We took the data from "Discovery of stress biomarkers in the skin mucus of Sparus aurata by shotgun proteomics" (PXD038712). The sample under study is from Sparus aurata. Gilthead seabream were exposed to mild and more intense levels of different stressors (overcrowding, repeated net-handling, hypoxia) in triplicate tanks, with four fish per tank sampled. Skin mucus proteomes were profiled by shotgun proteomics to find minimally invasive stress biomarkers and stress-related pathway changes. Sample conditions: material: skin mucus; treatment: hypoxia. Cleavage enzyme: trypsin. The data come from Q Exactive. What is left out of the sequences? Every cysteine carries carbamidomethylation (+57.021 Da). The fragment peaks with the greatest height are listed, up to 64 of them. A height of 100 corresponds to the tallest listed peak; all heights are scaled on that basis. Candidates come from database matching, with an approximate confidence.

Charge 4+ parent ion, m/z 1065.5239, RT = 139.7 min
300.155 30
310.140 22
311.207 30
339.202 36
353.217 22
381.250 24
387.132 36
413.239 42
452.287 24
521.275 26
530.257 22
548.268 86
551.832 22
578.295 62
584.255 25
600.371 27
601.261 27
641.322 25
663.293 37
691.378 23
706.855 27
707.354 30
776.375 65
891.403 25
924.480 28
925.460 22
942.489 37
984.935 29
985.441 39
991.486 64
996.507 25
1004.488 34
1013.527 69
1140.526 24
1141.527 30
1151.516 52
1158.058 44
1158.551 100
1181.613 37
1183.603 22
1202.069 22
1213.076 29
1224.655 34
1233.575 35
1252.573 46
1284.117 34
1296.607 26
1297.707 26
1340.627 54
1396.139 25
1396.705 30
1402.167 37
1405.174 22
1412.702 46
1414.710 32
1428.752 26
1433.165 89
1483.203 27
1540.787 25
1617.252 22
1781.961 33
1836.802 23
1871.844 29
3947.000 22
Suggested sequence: AVENINSTIAPALVGQDVSVVEQERIDQMM[+15.9949]LDLDGTENK via the M+1 peak
Confidence in the match: fairly confident
Competing matches: none close
PTMs: oxidation on M30
Molecular formula: C178H297N49O67S2
Theoretical neutral mass: 4257.0781 Da
Explained intensity: 39%
Taxon: Sparus aurata
Measured neutral mass: 4258.066 Da (M+1 peak)
Residues the ladder does not order: A1-E3, N4-N6, S7-I9, P11-A12, L13-V14, G15-Q16, D17-V18, S19-V20, V21-M29, G35-K39
Marked peaks:
300.155 30 b3
310.140 22 ?
311.207 30 ?
339.202 36 ?
353.217 22 IAPA internal
381.250 24 PALV internal
387.132 36 ?
413.239 42 ?
452.287 24 ?
521.275 26 ?
530.257 22 y5-H2O
548.268 86 y5
551.832 22 ?
578.295 62 ?
584.255 25 ?
600.371 27 ?
601.261 27 ?
641.322 25 b6
663.293 37 y6
691.378 23 ?
706.855 27 ?
707.354 30 ?
776.375 65 y7
891.403 25 y8
924.480 28 b9-H2O
925.460 22 b9-NH3
942.489 37 b9
984.935 29 ?
985.441 39 ?
991.486 64 ?
996.507 25 b10-NH3
1004.488 34 y9
1013.527 69 b10
1140.526 24 y19 2+
1141.527 30 ?
1151.516 52 y10
1158.058 44 ?
1158.551 100 ?
1181.613 37 b12
1183.603 22 ?
1202.069 22 ?
1213.076 29 ?
1224.655 34 ?
1233.575 35 y21 2+
1252.573 46 ?
1284.117 34 ?
1296.607 26 ?
1297.707 26 ?
1340.627 54 y23 2+
1396.139 25 y24-NH3 2+
1396.705 30 ?
1402.167 37 ?
1405.174 22 ?
1412.702 46 ?
1414.710 32 ?
1428.752 26 ?
1433.165 89 y25 2+
1483.203 27 ?
1540.787 25 ?
1617.252 22 ?
1781.961 33 ?
1836.802 23 ?
1871.844 29 ?
3947.000 22 ?